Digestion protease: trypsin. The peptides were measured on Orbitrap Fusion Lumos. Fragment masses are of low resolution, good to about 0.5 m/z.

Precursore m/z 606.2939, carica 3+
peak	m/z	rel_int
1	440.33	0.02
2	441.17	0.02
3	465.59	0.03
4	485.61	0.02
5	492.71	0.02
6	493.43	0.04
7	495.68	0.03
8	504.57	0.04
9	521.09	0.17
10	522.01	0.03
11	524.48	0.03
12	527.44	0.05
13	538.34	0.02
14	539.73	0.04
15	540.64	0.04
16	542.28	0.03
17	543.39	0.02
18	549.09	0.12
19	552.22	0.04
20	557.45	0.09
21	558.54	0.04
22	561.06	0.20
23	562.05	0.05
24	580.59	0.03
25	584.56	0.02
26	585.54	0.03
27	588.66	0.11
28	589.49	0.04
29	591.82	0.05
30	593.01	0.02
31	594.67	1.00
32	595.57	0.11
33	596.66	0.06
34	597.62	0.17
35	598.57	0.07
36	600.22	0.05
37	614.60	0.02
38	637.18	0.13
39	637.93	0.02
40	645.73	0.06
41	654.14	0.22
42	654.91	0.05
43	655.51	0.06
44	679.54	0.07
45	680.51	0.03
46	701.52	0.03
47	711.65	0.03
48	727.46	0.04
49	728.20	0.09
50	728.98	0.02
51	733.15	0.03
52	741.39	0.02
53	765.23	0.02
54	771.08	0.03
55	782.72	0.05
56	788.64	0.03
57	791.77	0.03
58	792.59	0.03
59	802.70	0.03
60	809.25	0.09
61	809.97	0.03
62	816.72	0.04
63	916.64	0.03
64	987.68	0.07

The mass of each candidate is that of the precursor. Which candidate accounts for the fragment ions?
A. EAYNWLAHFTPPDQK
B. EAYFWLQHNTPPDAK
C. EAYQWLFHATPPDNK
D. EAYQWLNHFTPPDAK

B, namely EAYFWLQHNTPPDAK. Ion types: b and y; matched: 6 for A, 11 for B, 6 for C and 8 for D.

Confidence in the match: 0.99
Marked peaks:
* 561.06 = y10^2+
* 637.18 = b10-18^2+ or b10-17^2+
* 654.14 = y11^2+
* 809.25 = y13^2+